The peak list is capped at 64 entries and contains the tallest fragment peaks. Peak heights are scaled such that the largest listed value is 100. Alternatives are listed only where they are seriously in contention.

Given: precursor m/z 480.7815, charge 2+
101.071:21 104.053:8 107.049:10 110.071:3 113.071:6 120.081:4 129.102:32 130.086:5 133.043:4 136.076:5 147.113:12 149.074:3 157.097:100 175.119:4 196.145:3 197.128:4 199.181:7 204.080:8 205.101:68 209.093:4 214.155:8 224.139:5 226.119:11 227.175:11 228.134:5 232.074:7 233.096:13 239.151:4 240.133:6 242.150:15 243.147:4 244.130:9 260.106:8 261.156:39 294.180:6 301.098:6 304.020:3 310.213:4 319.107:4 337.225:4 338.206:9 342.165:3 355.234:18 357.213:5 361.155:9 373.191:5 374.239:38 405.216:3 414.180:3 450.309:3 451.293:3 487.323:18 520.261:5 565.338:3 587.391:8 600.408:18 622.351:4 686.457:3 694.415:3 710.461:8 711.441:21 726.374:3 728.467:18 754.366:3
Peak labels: 147.113: y(1) +K; 261.156: y(2) +N; 374.239: y(3) +L; 487.323: y(4) +I; 600.408: y(5) +L; 728.467: y(6) +Q; 233.096: b(2) +TM; 361.155: b(3) +Q; 129.102: y(1)-H2O; 130.086: y(1)-NH3; 243.147: y(2)-H2O; 244.130: y(2)-NH3; 357.213: y(3)-NH3; 711.441: y(6)-NH3; 205.101: a(2); 199.181: int LI-CO; 214.155: int QL-CO; 227.175: int LI; 228.134: int LN; 242.150: int QL; 260.106: int MQ; 355.234: int QLI; 373.191: int MQL; 101.071: Q immonium; 104.053: M immonium
Assignment: TMQLILNK
Reliability: 0.99
Theoretical neutral mass: 959.5474 Da
Precursor error: +1.1 ppm
Explained intensity: 60%
Backbone bonds with an ion: 6 of 7
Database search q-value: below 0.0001
Precursor neutral mass: 959.548 Da
Looks chimeric with: RHPEYAVSVLLR (3+), giving 175.119: y(1); 520.261: b(4); 587.391: y(5); 686.457: y(6); 754.366: b(6)

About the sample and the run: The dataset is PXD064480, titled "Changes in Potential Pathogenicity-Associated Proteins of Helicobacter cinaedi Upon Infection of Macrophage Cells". Origin (species): Helicobacter cinaedi CCUG 18818 = ATCC BAA-847. The sample: strain: ATCC BAA-847. The proteins were cleaved with trypsin. The measurements were made on Q Exactive HF.